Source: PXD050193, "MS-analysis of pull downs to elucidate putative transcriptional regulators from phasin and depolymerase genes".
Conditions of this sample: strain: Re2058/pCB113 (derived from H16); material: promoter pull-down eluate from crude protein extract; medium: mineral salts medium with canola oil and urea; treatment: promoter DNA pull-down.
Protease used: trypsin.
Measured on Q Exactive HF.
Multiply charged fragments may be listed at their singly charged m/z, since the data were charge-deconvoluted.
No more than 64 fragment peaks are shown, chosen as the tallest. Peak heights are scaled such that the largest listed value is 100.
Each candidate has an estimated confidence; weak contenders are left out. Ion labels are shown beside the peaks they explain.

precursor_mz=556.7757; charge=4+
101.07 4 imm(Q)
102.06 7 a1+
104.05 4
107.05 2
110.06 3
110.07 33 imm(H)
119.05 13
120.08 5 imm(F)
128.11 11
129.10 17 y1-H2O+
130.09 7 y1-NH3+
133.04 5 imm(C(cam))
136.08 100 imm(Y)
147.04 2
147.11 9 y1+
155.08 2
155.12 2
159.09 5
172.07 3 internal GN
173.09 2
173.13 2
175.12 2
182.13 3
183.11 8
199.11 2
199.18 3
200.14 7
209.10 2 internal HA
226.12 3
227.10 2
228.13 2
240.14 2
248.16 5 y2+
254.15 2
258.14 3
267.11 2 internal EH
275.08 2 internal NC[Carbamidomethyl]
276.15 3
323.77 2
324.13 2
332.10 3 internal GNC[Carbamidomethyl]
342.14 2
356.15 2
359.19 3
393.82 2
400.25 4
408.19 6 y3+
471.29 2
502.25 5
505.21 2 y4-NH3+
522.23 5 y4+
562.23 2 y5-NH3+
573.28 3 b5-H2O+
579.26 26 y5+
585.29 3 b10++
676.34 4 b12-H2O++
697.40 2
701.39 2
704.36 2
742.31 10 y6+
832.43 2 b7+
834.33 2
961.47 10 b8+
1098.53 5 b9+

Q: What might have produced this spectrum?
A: ERGFTLQEHALSLYGNC[Carbamidomethyl]TK
ID confidence: near certain, 99%
Lower-ranked matches: nothing close

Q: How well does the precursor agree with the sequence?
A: Compared with the calculated m/z (556.7758), the error amounts to -0.3 ppm.